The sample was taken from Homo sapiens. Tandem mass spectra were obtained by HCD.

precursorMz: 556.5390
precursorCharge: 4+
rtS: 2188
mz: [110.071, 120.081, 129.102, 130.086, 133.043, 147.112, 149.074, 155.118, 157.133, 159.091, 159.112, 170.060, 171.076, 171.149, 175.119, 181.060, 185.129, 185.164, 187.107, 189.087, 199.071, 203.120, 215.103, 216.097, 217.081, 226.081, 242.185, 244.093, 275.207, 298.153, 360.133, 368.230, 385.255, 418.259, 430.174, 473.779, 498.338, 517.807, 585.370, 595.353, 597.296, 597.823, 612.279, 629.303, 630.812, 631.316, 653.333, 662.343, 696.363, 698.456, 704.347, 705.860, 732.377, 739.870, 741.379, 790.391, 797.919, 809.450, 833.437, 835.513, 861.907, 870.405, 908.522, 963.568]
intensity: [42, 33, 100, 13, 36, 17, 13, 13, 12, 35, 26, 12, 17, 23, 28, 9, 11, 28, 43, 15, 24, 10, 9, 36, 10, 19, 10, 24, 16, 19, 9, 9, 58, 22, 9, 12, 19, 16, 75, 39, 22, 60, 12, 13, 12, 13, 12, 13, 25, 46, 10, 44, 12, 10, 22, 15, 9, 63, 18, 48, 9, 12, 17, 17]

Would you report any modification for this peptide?
Affirmative: carbamidomethylation on C10.

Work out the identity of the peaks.
110.07 (Imm-H), 133.04 (Imm-C(cam)), 157.13 (int AL-CO), 159.09 (Imm-W), 175.12 (y1), 185.13 (int AL), 189.09 (int SE-CO), 199.07 (int SE-H2O), 216.10 (a2), 217.08 (int SE), 226.08 (b2-H2O), 244.09 (b2), 360.13 (int C[Carbamidomethyl]AQ), 368.23 (y3-NH3), 385.26 (y3), 418.26 (y7++), 430.17 (b3), 473.78 (y8-NH3++), 498.34 (y4), 517.81 (y9++), 585.37 (y5), 597.82 (y10++), 612.28 (b5-NH3), 629.30 (b5), 653.33 (y11-H2O++), 662.34 (y11++), 698.46 (y6), 705.86 (y12++), 732.38 (y13-H2O++), 741.38 (y13++), 797.92 (y14++), 833.44 (y15++), 835.51 (y7), 963.57 (y8)

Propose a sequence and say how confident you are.
NEWKALASEC[Carbamidomethyl]AQHLSLPLR
Posterior probability: 99%
Alternatives: none close

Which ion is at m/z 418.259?
The ion y7++ gives the peak at m/z 418.259; it corresponds to the last 7 residues (HLSLPLR), charge 2+.

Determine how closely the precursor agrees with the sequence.
The error is +0.1 ppm relative to the theoretical m/z of 556.5389.

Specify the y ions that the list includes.
y1, y3, y4, y5, y6, y7, y8, y9, y10, y11, y12, y13, y14 and y15.

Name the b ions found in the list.
b2, b3 and b5.